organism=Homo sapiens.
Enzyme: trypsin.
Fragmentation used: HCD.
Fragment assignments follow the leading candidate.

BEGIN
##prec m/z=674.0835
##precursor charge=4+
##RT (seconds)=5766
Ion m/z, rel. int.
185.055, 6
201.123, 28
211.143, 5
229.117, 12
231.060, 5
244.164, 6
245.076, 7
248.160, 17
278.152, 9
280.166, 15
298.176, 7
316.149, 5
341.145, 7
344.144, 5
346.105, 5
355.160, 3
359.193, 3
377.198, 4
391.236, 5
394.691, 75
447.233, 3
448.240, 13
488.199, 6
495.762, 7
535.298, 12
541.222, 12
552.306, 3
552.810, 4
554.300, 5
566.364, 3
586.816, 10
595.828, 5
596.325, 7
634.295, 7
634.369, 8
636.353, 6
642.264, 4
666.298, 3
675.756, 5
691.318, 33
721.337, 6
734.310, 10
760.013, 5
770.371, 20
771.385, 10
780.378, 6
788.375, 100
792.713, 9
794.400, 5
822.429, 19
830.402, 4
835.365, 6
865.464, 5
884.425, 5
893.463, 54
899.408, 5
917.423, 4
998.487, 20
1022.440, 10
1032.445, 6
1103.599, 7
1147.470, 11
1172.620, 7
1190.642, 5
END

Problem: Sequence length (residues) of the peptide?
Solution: Number of residues: 27.

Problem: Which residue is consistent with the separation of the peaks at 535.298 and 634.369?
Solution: Taking the difference yields 99.071, in agreement with valine (V), residue mass 99.068.

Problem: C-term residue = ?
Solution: Lysine, symbol K.

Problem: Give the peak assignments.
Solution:
201.12	LS internal
211.14	PL internal
229.12	LD internal
231.06	DD internal
245.08	DE internal
248.16	y2
280.17	PLS-H2O internal
298.18	PLS internal
316.15	SLD internal
341.15	EPGG internal
344.14	LDD internal
359.19	y3-H2O
377.20	y3
394.69	y8²⁺
447.23	b9²⁺
448.24	y4
495.76	b10²⁺
535.30	b5
541.22	PGGEAE internal
552.31	b11²⁺
586.82	b12-H2O²⁺
595.83	b12²⁺
596.33	b12²⁺ 13C
634.30	y6
634.37	b6
636.35	b13-H2O²⁺
691.32	y7
770.37	y8-H2O
788.38	y8
822.43	b8
865.46	a9
893.46	b9
899.41	y9-H2O
917.42	y9
1032.45	y10
1103.60	b11
1147.47	y11
1172.62	b12-H2O
1190.64	b12

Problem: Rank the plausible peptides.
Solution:
1. LGQHVVGMAPLSVGSLDDEPGGEAETK - very strong